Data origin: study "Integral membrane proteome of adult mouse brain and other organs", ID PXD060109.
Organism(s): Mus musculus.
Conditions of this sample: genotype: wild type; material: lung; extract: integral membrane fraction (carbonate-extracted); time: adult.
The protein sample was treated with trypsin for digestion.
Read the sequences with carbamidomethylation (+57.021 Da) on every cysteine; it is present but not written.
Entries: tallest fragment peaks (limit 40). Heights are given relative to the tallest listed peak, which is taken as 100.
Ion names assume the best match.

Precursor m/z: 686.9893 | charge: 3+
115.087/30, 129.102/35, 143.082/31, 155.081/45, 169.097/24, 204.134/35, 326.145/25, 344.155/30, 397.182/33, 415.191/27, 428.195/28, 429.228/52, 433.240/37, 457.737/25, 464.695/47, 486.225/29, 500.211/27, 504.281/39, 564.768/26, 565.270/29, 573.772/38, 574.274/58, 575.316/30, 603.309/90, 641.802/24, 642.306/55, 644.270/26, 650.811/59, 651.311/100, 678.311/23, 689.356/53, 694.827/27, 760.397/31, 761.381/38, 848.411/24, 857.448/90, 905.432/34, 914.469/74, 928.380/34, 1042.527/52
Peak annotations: 204.134 = y_2 +GK, 433.240 = y_4 +TQ, 504.281 = y_5 +A, 575.316 = y_6 +A, 689.356 = y_7 +N, 760.397 = y_8 +A, 857.448 = y_9 +P, 429.228 = y_9^2+, 914.469 = y_10 +G, 457.737 = y_10^2+, 1042.527 = y_12 +GA, 169.097 = b_2 +AP, 428.195 = b_4 +CV, 644.270 = b_6 +SE, 129.102 = y_1-H2O, 928.380 = b_9-H2O
Candidate: APCVSESQSAGAGPANAATQGK
How sure: confident
Formula: C82H135N27O33S; Calculated monoisotopic mass: 2057.9436 Da; Bonds covered: 12 of 21; From protein: PALM2-AKAP2 fusion protein (Pakap, O54931); Residues: 610-631; Organism: Mus musculus; Measured neutral mass: 2057.946 Da; Order not fixed by the main ion series: A1-P2, C3-V4, S5-E6, S7-A10, G11-A12, T19-Q20, G21-K22
Another precursor seems to contribute: AASGGAALASPGPGSGSGTPTGSGGK (3+), giving 143.082 = b_2, 344.155 = b_5, 415.191 = b_6, 603.309 = y_7, 761.381 = y_9, 848.411 = y_10, 905.432 = y_11